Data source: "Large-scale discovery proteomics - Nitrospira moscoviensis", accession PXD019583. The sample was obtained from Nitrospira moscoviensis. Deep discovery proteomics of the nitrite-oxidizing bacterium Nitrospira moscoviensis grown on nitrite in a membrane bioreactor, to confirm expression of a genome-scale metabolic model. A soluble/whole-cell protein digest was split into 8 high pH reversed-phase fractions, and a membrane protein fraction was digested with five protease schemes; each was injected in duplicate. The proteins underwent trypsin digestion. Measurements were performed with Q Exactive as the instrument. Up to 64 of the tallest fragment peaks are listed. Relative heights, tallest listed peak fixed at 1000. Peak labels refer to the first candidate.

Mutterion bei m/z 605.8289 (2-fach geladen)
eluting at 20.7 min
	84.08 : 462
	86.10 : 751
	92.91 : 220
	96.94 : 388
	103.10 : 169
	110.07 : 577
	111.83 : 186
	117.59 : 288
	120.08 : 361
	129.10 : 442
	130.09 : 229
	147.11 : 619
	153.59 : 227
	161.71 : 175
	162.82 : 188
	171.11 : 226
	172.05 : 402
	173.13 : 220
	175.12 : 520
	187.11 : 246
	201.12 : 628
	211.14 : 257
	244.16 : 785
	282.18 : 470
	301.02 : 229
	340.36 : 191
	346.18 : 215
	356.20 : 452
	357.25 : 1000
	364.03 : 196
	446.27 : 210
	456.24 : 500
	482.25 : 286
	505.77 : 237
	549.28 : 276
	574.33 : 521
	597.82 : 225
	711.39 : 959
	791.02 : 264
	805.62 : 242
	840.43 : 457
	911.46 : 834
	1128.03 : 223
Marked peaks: 711.39 (y6) | 911.46 (y8) | 86.10 (imm(L/I)) | 201.12 (b2) | 110.07 (imm(H)) | 574.33 (y5) | 175.12 (y1) | 456.24 (y8²⁺) | 282.18 (b3-H2O) | 840.43 (y7) | 356.20 (y6²⁺) | 549.28 (y10²⁺) | 187.11 (SV internal) | 505.77 (y9²⁺) | 171.11 (VA internal) | 173.13 (a2) | 446.27 (y4)
What it could be:
1. LSVAEHQSAIR	99%
Formula: C51H87N17O17
Calculated monoisotopic mass: 1209.6466 Da
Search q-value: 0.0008